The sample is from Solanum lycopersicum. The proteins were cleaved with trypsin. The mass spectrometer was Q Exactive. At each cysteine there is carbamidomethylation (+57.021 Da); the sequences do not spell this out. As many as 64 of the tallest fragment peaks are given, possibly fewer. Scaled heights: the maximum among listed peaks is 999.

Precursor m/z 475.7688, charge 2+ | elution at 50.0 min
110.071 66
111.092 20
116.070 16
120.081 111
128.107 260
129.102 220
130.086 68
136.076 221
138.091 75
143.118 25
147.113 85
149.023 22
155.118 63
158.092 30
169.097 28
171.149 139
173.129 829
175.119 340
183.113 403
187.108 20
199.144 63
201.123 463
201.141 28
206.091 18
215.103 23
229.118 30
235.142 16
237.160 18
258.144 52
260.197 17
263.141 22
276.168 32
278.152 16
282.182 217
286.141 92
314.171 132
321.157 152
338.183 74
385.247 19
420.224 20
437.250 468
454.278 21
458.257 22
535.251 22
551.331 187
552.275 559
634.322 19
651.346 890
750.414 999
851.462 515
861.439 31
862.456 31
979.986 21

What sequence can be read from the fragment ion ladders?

Converting the precursor at m/z 475.7688 (2+) to neutral mass gives 949.523 Da.

y ions in order from the C-terminus, measured from water plus a proton (19.018):
y1 175.119: +156.101 = R
y2 338.183: +163.064 = Y
y3 437.250: +99.067 = V
y4 552.275: +115.025 = D
y5 651.346: +99.071 = V
y6 750.414: +99.068 = V
y7 851.462: +101.048 = T
What remains between the final y ion and the whole peptide (MH+)? 99.07 = V

Result: VTVVDVYR, 949.523 Da (calculated).

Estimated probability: 99%
Explained peaks:
imm(Y): 136.076
y1-NH3: 158.092
internal VV-CO: 171.149
a2: 173.129
y1: 175.119
b2-H2O: 183.113
internal VD-CO: 187.108
internal VV: 199.144
b2: 201.123
internal VD: 215.103
internal VY-CO: 235.142
internal VY: 263.141
b3-H2O: 282.182
internal VVD: 314.171
y2-NH3: 321.157
y2: 338.183
y3-NH3: 420.224
y3: 437.250
y4-NH3: 535.251
y4: 552.275
y5-NH3: 634.322
y5: 651.346
y6: 750.414
y7: 851.462